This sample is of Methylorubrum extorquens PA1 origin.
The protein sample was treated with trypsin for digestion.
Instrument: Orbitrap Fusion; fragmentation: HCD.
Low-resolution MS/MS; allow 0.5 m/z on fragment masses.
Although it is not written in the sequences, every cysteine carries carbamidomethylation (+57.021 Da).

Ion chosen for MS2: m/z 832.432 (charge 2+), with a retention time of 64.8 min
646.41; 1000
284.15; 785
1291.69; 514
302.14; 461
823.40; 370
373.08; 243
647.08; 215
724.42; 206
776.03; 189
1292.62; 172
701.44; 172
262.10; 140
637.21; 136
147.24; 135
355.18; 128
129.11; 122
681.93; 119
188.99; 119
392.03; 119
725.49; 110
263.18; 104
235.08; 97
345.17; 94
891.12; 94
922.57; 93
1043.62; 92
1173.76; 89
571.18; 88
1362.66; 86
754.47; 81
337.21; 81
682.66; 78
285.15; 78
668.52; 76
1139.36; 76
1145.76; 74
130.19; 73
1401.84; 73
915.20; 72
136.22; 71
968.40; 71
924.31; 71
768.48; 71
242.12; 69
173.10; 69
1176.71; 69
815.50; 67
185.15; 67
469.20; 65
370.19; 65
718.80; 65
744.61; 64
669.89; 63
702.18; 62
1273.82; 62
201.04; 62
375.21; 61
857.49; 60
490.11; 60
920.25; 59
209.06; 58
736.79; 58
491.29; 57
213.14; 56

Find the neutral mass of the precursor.
Neutral mass = 2 × (m/z − 1.00728) = 1662.849 Da.

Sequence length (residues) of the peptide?
16 residues long.

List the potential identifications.
TSLAPGSQVVGEYLDK
Certainty: 0.99

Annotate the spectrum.
| m/z | ion |
|---|---|
| 646.41 | y12++ |
| 284.15 | b3-H2O |
| 1291.69 | y12 |
| 302.14 | b3 |
| 373.08 | b4 |
| 724.42 | y6 |
| 1292.62 | y12 iso1 |
| 262.10 | y2 |
| 147.24 | y1 |
| 355.18 | b4-H2O |
| 129.11 | y1-H2O |
| 681.93 | y13++ |
| 188.99 | b2 |
| 725.49 | y6 iso1 |
| 345.17 | a4 |
| 922.57 | y8 |
| 1362.66 | y13 |
| 136.22 | Y immonium |
| 1176.71 | y11-H2O |
| 1273.82 | y12-H2O |
| 375.21 | y3 |

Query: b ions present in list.
b2, b3 and b4.

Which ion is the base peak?
The ion y12++ gives the peak at m/z 646.41; it corresponds to the last 12 residues (PGSQVVGEYLDK), charge 2+.

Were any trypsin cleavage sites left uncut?
Zero.

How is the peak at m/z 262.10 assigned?
It is y2 at m/z 262.10: the last 2 residues (DK), charge 1+.